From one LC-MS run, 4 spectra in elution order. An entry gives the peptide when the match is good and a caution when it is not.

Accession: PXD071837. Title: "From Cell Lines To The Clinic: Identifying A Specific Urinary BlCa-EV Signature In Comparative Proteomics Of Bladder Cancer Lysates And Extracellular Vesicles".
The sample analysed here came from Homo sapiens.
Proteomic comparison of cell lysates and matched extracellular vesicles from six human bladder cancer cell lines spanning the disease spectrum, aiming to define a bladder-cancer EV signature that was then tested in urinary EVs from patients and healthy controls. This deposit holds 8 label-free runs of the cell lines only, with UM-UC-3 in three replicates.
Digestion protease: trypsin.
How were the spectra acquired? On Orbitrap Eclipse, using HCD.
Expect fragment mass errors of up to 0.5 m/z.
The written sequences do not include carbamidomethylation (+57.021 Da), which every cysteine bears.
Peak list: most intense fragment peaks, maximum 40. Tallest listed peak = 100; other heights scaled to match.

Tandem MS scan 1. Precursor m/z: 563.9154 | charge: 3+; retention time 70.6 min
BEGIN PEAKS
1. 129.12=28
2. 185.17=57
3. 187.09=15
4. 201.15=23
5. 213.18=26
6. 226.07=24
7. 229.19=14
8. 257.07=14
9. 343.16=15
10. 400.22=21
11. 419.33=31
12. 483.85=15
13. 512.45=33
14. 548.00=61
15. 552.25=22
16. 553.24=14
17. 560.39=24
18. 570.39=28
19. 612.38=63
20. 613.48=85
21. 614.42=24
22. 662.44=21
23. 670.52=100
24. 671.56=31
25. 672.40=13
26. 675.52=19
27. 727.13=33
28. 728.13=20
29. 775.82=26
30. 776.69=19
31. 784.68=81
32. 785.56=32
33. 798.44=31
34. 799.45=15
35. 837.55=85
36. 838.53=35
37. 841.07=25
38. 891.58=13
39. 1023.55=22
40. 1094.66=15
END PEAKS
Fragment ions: y11 at 891.58, y15^2+ at 560.39, b18^2+ at 570.39, y1-H2O at 129.12
Top hit: EPGGGGGGGGGGGGGGGGVSSEK picked at isotope +2 (60%); alternatively none of these (40%)

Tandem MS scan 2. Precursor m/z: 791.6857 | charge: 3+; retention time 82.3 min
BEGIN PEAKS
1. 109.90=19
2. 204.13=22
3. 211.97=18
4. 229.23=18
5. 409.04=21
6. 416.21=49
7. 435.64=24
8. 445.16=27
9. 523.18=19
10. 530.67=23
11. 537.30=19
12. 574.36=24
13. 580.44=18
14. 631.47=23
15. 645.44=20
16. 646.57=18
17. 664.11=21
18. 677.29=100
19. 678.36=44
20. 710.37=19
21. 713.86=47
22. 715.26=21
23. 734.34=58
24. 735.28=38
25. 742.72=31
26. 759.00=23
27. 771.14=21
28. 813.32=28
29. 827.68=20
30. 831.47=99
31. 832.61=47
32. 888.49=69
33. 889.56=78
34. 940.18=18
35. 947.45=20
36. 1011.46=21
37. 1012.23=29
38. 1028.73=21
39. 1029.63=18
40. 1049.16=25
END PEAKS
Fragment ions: y4 at 523.18, y6 at 677.29, y7 at 734.34, y8 at 831.47, y9 at 888.49, b3 at 229.23, y8-H2O at 813.32, y16-H2O^2+ at 759.00, y8^2+ or b5-NH3 at 416.21, y5 or b6 at 580.44, y6 isotope at 678.36, y8 isotope at 832.61
Top hit: GGNFGFGDSRGGGGN[Deamidated]FGPGPGSNFR (50%); alternatively GGNFGFGDSR[Deamidated]GGGGNFGPGPGSNFR (15%); alternatively none of these (35%)

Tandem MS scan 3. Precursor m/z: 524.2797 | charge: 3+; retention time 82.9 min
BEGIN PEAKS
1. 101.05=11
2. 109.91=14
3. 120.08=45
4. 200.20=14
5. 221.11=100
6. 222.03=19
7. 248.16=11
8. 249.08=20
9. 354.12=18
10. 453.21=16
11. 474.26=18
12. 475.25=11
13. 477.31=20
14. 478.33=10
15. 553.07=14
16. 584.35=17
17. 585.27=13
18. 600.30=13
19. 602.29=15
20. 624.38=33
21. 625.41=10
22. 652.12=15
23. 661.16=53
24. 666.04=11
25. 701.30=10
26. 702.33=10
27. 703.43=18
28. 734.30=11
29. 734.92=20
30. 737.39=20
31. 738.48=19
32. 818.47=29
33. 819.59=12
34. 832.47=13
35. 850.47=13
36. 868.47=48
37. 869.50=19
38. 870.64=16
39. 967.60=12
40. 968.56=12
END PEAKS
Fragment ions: y4 at 474.26, y5 at 602.29, y6 at 703.43, y7 at 850.47, b8 at 868.47, y5-H2O at 584.35, Imm-F at 120.08, b8 isotope at 869.50
Top hit: VPPAIN[Deamidated]QFTQALDR (70%); alternatively VPPAINQ[Deamidated]FTQALDR (15%); alternatively none of these (15%)

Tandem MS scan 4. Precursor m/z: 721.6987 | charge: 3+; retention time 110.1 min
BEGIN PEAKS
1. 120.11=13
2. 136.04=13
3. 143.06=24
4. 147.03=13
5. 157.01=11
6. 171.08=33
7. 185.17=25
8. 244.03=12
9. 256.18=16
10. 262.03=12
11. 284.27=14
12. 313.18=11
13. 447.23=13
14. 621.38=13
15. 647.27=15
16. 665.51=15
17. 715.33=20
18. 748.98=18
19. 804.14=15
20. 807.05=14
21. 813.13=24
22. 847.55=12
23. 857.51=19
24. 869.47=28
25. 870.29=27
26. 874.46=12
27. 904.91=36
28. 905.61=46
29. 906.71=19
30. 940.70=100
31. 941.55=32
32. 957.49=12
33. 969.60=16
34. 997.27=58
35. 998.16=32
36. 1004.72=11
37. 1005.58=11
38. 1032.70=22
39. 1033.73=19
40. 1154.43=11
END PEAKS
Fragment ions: no ion series assigned
Top hit: unassigned